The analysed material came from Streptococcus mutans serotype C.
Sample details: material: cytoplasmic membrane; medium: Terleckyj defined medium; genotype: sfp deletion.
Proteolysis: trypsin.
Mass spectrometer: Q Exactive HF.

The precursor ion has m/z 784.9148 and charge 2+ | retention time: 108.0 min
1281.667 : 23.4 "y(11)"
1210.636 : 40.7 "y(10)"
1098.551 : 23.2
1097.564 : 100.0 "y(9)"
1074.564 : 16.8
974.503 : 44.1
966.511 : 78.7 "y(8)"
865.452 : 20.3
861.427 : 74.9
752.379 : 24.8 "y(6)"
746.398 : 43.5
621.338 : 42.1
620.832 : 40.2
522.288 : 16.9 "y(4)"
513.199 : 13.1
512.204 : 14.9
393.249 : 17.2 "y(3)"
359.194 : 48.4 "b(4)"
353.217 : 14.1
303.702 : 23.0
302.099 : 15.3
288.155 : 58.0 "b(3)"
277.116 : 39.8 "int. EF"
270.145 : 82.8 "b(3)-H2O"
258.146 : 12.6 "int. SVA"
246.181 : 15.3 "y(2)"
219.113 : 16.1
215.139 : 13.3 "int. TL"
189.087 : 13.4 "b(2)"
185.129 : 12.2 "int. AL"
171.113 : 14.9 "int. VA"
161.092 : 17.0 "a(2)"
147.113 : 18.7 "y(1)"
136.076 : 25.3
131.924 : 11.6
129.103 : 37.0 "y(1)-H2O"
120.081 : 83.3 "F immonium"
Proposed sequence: TSVALMTLTEEFVK, probability 0.99
Modifications: none
Formula: C70H117N15O23S
Calculated monoisotopic mass: 1567.8167 Da
Explained intensity: 64%
Backbone bonds with an ion: 10 of 13
Protein: ABC transporter ATP-binding protein (IGS65_001430, A0AAX1K469)
Neutral mass: 1567.815 Da
Order not fixed by the main ion series: T1-S2, T7-L8, T9-E10